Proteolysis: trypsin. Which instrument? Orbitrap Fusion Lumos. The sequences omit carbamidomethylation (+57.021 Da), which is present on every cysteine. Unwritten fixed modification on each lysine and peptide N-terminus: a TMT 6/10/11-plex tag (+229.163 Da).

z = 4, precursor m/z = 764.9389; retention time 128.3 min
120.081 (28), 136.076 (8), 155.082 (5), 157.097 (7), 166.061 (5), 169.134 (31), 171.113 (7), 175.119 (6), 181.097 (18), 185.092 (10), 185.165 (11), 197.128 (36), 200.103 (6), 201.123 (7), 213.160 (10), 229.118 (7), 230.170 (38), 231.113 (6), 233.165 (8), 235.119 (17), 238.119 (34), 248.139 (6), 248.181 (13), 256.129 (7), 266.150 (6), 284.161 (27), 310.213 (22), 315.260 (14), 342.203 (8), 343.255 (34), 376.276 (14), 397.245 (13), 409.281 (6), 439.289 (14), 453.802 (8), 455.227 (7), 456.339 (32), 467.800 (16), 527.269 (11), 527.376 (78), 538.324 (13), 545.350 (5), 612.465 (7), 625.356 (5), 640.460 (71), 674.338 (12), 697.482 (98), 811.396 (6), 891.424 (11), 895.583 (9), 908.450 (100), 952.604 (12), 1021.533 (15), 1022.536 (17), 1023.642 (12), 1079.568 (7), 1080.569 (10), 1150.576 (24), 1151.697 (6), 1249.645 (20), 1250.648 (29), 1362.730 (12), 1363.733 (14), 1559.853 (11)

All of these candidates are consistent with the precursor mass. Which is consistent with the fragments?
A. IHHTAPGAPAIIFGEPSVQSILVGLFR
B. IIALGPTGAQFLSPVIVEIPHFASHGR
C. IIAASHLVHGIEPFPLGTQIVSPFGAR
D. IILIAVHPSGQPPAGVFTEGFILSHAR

Select B (IIALGPTGAQFLSPVIVEIPHFASHGR).

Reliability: 99%
What each peak is: 908.450 y8 | 697.482 b5 | 527.376 b3 | 640.460 b4 | 230.170 whole tag | 197.128 PV internal | 238.119 GPT-H2O internal | 343.255 b1 | 456.339 b2 | 169.134 PV-CO internal | 1250.648 y11+i | 120.081 Imm-F | 284.161 SPV internal | 1150.576 y10 | 310.213 PVI internal | 1249.645 y11 | 235.119 PH internal | 1022.536 y9+i | 1021.533 y9 | 1363.733 y12+i | 315.260 a1 | 538.324 PVIVE internal | 397.245 LSPV internal | 674.338 y6 | 952.604 b8 | 1023.642 b9 | 1362.730 y12 | 185.165 VI-CO internal | 891.424 y8-NH3 | 527.269 y5 | 213.160 VI internal | 185.092 SP internal | 895.583 b7 | 342.203 IVE internal | 229.118 VE internal | 171.113 LG internal | 201.123 LS internal | 256.129 GPT internal | 612.465 a4 | 157.097 SP-CO internal | 455.227 PTGAQ internal | 200.103 AQ internal | 409.281 PVIV internal | 1151.697 b10 | 811.396 y7 | 266.150 SPV-H2O internal | 175.119 y1 | 155.082 GP internal